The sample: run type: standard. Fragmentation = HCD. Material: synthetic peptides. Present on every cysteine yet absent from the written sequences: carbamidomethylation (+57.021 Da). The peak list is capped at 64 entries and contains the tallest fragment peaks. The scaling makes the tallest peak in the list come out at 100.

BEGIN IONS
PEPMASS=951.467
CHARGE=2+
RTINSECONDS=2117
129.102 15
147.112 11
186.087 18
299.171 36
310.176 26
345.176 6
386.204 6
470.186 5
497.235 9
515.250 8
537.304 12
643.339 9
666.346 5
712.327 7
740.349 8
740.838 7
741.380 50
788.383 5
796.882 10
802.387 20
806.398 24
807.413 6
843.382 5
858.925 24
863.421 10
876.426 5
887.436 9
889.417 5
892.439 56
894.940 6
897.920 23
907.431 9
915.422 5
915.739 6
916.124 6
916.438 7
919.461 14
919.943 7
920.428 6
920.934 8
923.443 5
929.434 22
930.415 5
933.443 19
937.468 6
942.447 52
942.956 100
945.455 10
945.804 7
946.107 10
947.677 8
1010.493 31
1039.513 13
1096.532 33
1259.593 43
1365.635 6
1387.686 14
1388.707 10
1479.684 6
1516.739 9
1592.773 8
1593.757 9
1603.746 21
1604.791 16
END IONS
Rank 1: NAISEKYGFPEENIYK
Assignment confidence: almost certain, 99%
Formula: C87H128N20O28
Theoretical neutral mass: 1900.9207 Da
Intensity explained: 62%
Cleavages seen: 13 of 15
Fragment matches: 147.112 y1, 310.176 y2, 537.304 y4, 666.346 y5, 892.439 y7, 1039.513 y8, 1096.532 y9, 1259.593 y10, 1387.686 y11, 1516.739 y12, 1603.746 y13, 802.387 y13^2, 858.925 y14^2, 186.087 b2, 299.171 b3, 386.204 b4, 515.250 b5, 643.339 b6, 806.398 b7, 863.421 b8, 1010.493 b9, 1365.635 b12, 1479.684 b13, 740.349 b13^2, 1592.773 b14, 796.882 b14^2, 129.102 y1-H2O, 497.235 b5-H2O, 788.383 b7-H2O, 942.956 prec-NH3^2, 345.176 internal SEK, 470.186 internal PEEN